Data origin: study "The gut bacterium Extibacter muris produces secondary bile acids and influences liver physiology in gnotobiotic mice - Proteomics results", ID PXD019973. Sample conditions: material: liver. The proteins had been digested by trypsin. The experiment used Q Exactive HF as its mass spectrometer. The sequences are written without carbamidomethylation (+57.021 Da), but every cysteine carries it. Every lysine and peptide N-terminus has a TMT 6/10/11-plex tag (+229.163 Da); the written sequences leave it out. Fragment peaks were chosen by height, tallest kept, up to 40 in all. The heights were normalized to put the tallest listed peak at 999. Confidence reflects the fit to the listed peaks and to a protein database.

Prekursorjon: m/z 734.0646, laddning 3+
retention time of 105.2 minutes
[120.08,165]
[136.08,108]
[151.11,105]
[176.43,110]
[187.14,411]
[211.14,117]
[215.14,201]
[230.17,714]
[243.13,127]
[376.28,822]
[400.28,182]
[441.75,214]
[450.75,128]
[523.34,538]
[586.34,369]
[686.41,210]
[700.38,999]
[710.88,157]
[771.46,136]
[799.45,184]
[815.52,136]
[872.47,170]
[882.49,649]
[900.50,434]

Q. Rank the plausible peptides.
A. GLGENVTIESVADYFK
Match confidence: 99%
Close rivals: none

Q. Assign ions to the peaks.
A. y1 376.28, y2 523.34, y3 686.41, y5 872.47, b2 400.28, b4 586.34, b5 700.38, b6 799.45, b7 900.50, b7-H2O 882.49, a6 771.46, internal TI-CO 187.14, internal TI 215.14, internal IE 243.13, Imm-F 120.08, Imm-Y 136.08, intact tag 230.17

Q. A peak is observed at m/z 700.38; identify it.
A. At m/z 700.38 the ion is b5, which denotes the first 5 residues (GLGEN), charge 1+.